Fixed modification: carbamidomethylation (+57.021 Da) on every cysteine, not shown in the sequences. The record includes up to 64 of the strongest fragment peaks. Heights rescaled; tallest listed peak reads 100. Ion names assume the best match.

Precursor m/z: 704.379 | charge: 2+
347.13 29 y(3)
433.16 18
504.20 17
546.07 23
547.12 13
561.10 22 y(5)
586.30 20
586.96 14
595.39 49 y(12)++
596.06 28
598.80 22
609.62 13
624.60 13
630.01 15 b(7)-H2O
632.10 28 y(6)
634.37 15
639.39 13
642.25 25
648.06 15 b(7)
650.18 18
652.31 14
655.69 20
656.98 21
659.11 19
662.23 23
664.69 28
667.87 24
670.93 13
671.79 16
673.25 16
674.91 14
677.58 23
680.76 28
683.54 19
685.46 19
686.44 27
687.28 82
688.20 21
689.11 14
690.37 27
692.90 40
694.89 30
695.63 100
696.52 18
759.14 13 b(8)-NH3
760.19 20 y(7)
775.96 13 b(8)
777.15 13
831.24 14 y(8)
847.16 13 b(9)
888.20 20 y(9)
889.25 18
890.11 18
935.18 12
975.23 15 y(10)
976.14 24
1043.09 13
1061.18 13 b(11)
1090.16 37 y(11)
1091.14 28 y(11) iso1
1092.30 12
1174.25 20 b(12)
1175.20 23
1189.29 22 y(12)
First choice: AFVDSGAQATIISK
Chance of being right: 99%
Calculated mass: 1406.7405 Da
Explained intensity: 27%
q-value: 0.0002
Observed mass: 1406.743 Da

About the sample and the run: Digestion enzyme: trypsin. Fragmentation technique: CID. MS2 resolution: low (0.5 m/z tolerance).